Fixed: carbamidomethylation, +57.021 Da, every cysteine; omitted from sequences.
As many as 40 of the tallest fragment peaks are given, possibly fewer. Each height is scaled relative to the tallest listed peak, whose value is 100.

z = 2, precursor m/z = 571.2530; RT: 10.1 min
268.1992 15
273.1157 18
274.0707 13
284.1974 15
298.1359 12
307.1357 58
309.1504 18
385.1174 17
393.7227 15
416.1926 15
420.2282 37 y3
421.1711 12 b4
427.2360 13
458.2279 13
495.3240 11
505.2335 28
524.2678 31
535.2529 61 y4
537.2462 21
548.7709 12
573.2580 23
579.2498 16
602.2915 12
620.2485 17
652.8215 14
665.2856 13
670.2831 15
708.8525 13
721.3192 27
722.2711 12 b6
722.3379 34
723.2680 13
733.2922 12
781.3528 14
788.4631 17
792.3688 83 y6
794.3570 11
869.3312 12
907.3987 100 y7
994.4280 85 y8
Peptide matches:
* FSDAWDICK - very high, 99%
PTMs: only the fixed ones | Explained intensity: 40% | Bond coverage: 6 of 8 | Protein: WD repeat-containing protein 19 (Wdr19, Q3UGF1) | Position in protein: 662-670 | Organism: Mus musculus | Observed mass: 1140.491 Da | Order not fixed by the main ion series: I7-K9

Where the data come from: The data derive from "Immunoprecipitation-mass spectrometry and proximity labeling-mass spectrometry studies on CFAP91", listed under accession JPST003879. The biological source of the sample is Mus musculus. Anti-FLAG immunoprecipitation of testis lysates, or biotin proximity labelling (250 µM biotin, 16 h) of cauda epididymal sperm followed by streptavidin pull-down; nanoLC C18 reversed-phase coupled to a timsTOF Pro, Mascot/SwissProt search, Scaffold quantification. Conditions of this sample: method: nanoLC-MS/MS, timsTOF Pro. Digestion protease: trypsin.